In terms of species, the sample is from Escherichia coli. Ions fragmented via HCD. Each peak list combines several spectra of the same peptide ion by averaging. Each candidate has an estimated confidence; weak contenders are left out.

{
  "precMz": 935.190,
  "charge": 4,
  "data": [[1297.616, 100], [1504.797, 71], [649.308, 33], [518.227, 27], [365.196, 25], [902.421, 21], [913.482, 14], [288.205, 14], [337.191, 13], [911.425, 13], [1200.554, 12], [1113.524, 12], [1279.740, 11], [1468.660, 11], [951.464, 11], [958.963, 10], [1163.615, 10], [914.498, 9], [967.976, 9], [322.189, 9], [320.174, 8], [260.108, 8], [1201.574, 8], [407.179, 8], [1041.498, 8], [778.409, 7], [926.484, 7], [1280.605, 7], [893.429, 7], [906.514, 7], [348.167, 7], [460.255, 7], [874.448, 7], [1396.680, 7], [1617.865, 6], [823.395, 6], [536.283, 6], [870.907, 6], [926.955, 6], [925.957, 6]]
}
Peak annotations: b5 at 518.227, y4 at 536.283, y11++ at 649.308, y6 at 778.409, y7 at 893.429, y15++ at 902.421, b17++ at 911.425, y16++ at 958.963, b18++ at 967.976, b19++ at 1041.498, y9 at 1113.524, y10 at 1200.554, y10 M+1 at 1201.574, y11 at 1297.616, y12 at 1396.680
Leading candidate: PGTFDPEMKDFTTPGVTIFMQ(deam)VPSYGDELQNFK
Assignment confidence: high, 90%
Share of listed intensity explained: 49%
From protein: Cell division protein ZipA (zipA, P77173)
Residues: 251-283